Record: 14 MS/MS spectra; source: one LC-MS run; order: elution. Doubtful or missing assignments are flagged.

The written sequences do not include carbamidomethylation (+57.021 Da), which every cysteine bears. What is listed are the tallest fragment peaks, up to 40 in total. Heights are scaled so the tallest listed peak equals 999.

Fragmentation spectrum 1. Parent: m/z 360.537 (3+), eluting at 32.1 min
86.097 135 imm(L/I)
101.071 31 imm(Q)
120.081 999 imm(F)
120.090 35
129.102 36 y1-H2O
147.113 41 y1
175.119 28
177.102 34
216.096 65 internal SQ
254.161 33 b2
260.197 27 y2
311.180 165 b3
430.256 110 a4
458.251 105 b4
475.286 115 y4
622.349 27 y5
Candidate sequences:
  RPGFFSQIK, probability 98%
Molecular formula: C51H78N14O12
Monoisotopic mass: 1078.5924 Da

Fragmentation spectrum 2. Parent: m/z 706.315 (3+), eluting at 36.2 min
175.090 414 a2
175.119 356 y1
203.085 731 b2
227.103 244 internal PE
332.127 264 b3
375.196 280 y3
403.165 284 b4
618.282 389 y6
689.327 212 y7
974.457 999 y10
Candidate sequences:
  MAEAMPAPENTPSTAGADAER, probability 90%
Molecular formula: C85H137N25O34S2
Monoisotopic mass: 2115.9201 Da

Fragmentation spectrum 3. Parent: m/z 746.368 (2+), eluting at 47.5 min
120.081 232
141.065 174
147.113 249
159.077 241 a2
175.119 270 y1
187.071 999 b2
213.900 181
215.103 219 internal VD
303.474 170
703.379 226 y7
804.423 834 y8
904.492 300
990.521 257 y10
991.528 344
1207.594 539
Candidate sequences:
  GEVDTSVTAELGSAR, probability 90%
Molecular formula: C60H102N18O26
Monoisotopic mass: 1490.7213 Da

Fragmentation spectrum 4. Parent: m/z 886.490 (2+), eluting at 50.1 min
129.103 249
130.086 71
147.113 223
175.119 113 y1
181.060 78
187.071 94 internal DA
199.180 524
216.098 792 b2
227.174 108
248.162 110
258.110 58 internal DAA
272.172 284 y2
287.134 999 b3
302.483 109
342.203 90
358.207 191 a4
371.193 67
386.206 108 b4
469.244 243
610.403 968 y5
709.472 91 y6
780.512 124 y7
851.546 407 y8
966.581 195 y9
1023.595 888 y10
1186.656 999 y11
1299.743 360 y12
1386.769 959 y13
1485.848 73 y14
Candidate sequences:
  SQAVSLYGDAAVPLKPR, probability 99%
Molecular formula: C79H130N22O24
Monoisotopic mass: 1770.9628 Da

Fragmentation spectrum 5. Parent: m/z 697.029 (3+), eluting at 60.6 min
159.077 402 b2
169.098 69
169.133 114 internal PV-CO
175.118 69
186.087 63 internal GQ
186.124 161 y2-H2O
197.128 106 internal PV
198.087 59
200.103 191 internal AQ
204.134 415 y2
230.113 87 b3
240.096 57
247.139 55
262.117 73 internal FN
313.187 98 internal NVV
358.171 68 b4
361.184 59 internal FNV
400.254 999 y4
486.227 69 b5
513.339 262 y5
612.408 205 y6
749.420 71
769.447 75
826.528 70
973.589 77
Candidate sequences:
  SAAQQSSGSGQQFNVVLPVGK, probability 90%
Molecular formula: C89H145N27O31
Monoisotopic mass: 2088.0600 Da

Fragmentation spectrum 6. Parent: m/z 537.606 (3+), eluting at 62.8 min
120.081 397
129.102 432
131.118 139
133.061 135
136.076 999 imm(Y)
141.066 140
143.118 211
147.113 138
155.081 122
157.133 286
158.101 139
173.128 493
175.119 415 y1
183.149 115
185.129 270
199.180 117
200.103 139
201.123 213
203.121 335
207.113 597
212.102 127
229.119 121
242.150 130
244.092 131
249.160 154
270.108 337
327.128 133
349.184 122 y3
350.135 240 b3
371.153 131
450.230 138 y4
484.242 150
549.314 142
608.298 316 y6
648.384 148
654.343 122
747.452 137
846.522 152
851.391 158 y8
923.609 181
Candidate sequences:
  ADYILAIDQGTTSSR, probability 90%
Molecular formula: C68H111N19O26
Monoisotopic mass: 1609.7948 Da

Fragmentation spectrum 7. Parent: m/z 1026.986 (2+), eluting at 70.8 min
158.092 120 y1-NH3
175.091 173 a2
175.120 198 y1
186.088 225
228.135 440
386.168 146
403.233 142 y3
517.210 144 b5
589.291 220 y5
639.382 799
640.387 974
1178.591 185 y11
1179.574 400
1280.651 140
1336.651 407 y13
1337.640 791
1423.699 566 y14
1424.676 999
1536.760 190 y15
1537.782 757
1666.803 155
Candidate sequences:
  AMNAELSGTGSNAFLGEVER, probability 90%
Molecular formula: C85H137N25O32S
Monoisotopic mass: 2051.9582 Da

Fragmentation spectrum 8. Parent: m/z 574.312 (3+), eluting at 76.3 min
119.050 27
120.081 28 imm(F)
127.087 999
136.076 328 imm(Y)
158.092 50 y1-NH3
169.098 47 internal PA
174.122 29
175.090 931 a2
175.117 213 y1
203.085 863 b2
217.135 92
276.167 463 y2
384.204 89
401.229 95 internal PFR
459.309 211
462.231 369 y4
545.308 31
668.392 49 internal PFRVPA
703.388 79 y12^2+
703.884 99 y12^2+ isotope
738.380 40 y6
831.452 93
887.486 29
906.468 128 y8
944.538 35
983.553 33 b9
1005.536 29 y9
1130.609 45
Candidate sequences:
  AMLPFRVPAYIGETR, probability 99%
Molecular formula: C79H125N21O20S
Monoisotopic mass: 1719.9130 Da

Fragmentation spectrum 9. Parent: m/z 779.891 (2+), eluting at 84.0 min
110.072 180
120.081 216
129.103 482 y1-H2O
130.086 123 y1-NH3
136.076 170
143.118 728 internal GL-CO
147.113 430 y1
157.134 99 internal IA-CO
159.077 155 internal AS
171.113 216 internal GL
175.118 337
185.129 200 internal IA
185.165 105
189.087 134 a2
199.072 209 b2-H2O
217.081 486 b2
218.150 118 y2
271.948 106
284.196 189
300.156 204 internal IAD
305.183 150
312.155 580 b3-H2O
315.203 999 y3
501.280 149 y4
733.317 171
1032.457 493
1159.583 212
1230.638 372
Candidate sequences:
  DTIADVDASGLWPAK, probability 80%
  DTIADVDASGIWPAK, probability 10%
I/L variants: identical fragment masses.

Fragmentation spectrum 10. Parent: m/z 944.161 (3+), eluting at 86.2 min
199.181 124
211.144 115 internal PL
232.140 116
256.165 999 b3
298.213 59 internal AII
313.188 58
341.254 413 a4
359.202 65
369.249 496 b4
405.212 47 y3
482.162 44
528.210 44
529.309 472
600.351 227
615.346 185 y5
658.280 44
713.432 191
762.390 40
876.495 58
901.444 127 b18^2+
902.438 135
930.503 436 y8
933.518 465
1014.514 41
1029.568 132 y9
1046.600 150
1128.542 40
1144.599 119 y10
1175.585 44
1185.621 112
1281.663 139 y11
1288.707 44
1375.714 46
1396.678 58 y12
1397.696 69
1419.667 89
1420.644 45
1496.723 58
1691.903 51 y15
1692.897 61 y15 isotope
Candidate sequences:
  IAAIIGTDESPAPVVDHDVPAFPLTER, probability 90%
Molecular formula: C127H200N32O41
Monoisotopic mass: 2829.4549 Da

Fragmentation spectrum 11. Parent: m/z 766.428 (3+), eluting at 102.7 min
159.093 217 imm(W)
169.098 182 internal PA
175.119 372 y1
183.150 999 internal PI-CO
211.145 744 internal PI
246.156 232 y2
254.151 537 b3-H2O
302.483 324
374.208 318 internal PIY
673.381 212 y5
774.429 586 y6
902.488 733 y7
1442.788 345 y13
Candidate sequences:
  ATVPIPIYPATSAIQTWQIAR, probability 90%
Molecular formula: C107H169N27O29
Monoisotopic mass: 2296.2580 Da

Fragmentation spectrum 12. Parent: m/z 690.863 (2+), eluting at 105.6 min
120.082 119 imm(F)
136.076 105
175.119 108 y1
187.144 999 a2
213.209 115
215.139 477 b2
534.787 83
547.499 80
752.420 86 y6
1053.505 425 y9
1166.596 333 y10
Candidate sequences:
  TLIDDASMVLFR, probability 90%
Molecular formula: C61H101N15O19S
Monoisotopic mass: 1379.7119 Da

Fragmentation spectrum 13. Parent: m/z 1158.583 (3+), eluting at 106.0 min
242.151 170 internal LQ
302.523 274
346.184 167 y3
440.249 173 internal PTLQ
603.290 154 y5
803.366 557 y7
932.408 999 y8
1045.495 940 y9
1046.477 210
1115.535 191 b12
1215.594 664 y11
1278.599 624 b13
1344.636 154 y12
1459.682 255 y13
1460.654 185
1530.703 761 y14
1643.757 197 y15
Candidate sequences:
  SGGTWKPSAGSVYPTLQLLADEGLIEAEEQNGR, probability 90%
Molecular formula: C151H237N41O53
Monoisotopic mass: 3472.7110 Da

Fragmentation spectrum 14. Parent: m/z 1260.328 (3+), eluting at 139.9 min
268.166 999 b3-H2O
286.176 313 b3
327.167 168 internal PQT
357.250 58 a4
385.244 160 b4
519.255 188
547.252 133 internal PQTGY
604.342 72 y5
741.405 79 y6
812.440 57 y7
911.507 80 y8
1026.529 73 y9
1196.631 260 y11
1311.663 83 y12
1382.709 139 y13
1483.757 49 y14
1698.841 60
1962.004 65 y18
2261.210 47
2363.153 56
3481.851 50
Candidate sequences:
  ATIVPQTGYPYLIETAVTYTLTADGIDVAHTLTNR, probability 90%
Molecular formula: C170H268N42O55
Monoisotopic mass: 3777.9465 Da

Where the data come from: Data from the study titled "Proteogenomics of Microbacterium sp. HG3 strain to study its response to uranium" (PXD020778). The biological material was derived from Microbacterium sp. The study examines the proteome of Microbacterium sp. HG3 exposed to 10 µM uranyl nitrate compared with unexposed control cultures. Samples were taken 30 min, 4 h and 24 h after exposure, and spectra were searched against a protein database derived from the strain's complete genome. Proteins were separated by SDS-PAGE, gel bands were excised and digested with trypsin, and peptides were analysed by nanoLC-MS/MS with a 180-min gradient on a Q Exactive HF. Sample conditions: strain: HG3. enzyme=trypsin. Acquisition was done on Q Exactive HF.